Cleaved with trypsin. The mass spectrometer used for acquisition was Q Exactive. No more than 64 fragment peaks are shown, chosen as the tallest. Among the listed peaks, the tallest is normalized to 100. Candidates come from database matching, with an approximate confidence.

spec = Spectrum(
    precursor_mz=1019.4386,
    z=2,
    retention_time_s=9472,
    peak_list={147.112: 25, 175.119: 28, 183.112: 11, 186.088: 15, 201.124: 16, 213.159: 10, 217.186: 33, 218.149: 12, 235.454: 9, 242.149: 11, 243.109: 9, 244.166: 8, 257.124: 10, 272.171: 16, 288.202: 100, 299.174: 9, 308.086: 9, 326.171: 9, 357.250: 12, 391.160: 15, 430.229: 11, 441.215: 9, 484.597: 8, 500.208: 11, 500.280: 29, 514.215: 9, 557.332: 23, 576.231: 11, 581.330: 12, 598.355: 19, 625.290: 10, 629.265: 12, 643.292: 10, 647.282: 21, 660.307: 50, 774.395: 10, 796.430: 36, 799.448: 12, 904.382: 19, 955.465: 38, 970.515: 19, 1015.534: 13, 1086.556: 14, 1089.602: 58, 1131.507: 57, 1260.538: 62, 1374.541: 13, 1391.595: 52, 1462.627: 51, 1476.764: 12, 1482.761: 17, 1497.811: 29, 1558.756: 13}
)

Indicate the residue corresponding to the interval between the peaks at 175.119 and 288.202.
A difference of 113.083 is observed; it matches leucine or isoleucine (L/I), residue mass 113.084.

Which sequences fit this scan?
ADFGGQAMELNEDC(cam)PDLR
Chance of being right: 0.99

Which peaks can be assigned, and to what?
y1 175.119 | internal GQ 186.088 | internal GGQ 243.109 | internal GQA 257.124 | y2 288.202 | internal PDL 326.171 | b4 391.160 | y4 500.280 | b6 576.231 | b7-H2O 629.265 | y5-NH3 643.292 | b7 647.282 | y5 660.307 | y7 904.382 | y9 1131.507 | y10 1260.538 | y11 1391.595 | y12 1462.627

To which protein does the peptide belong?
Crygmx protein (crygmx, Q5XTN0), residues 97 to 114.

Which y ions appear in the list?
y1, y2, y4, y5, y7, y9, y10, y11 and y12.